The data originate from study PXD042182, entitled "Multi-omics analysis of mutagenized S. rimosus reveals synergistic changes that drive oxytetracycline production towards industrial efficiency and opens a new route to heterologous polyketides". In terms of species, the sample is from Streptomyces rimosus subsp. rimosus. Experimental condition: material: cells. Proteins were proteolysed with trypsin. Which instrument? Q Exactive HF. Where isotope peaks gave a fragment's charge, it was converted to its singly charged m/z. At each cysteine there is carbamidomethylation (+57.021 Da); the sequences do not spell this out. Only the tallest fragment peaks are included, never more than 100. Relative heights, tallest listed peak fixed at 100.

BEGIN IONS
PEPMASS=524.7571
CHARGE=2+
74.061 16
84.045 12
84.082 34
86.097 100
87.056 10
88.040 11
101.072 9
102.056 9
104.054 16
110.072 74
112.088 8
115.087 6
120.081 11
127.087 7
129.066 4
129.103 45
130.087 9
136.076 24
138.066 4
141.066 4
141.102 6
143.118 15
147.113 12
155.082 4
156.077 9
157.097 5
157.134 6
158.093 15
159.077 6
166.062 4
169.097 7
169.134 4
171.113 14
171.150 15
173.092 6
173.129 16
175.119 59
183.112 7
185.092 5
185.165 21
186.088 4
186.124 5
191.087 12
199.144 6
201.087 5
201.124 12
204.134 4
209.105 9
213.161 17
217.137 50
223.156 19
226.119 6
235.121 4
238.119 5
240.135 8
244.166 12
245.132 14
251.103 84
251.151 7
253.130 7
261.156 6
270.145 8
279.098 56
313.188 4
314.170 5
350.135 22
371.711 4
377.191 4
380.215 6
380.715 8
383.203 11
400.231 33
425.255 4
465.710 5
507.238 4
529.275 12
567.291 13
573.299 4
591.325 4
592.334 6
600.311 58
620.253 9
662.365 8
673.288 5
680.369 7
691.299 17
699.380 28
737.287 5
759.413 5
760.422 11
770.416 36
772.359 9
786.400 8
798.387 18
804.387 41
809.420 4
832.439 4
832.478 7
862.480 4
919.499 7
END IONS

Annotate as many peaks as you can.
y1+ at 175.119, y3+ at 400.231, y4+ at 529.275, y5+ at 600.311, y6+ at 699.380, y7+ at 770.416, b2+ at 279.098, b3+ at 350.135, y1-NH3+ at 158.093, y3-NH3+ at 383.203, a1+ at 88.040, a2+ at 251.103, imm. E-H2O at 84.045, imm. Q at 101.072, imm. E at 102.056, imm. R-NH3 at 112.088, imm. Y at 136.076

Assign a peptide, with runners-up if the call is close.
DYAVAEPQR, probability 99%

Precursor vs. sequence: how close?
m/z (calc) = 524.7565; error = +1.1 ppm.

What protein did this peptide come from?
Uncharacterized protein (SRIMR7_33180, A0ABY3ZA75), residues 96 to 104.

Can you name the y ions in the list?
y1, y3, y4, y5, y6 and y7.

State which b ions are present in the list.
b2 and b3.